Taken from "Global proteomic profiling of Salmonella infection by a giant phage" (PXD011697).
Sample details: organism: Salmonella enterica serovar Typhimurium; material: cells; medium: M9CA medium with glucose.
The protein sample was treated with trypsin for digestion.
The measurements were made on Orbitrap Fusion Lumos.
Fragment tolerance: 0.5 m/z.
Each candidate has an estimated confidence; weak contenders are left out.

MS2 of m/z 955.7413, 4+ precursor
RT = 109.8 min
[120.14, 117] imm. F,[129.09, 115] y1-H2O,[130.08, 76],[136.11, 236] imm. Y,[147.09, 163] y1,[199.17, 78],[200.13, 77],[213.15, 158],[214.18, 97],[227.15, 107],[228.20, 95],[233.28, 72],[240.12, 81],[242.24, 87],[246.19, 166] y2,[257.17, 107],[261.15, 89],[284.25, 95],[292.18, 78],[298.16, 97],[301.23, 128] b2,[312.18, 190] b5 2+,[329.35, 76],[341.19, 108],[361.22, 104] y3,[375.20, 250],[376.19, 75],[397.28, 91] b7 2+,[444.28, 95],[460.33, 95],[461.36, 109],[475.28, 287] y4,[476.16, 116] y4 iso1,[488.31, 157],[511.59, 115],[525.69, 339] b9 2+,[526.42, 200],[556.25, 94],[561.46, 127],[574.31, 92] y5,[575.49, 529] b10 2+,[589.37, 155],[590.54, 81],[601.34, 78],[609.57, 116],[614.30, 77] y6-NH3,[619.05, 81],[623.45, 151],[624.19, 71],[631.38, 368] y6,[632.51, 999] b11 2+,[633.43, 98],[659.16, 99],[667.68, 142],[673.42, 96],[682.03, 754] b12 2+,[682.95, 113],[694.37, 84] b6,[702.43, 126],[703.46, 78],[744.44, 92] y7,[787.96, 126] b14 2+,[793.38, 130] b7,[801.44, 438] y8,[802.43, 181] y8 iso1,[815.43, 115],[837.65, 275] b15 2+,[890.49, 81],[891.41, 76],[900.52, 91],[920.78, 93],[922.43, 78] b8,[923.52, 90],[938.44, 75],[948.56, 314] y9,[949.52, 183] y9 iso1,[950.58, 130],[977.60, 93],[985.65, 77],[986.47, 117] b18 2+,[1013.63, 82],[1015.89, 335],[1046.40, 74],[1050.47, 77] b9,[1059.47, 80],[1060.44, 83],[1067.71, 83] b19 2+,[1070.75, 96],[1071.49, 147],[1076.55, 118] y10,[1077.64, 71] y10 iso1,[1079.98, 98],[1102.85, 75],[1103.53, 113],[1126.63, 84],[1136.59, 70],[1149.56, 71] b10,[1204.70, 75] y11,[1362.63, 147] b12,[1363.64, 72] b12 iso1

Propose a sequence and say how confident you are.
{"YHQGHAVEQVNVPDVPSLYQLLQQQFGLGVNDVK": 0.99}

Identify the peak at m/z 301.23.
The identity of the m/z 301.23 peak is b2: the first 2 residues (YH), charge 1+.

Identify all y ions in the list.
y1, y2, y3, y4, y5, y6, y7, y8, y9, y10 and y11.

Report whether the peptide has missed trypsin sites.
Missed sites: 0.

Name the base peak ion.
Assignment for m/z 632.51: b11 2+, i.e. the first 11 residues (YHQGHAVEQVN), charge 2+.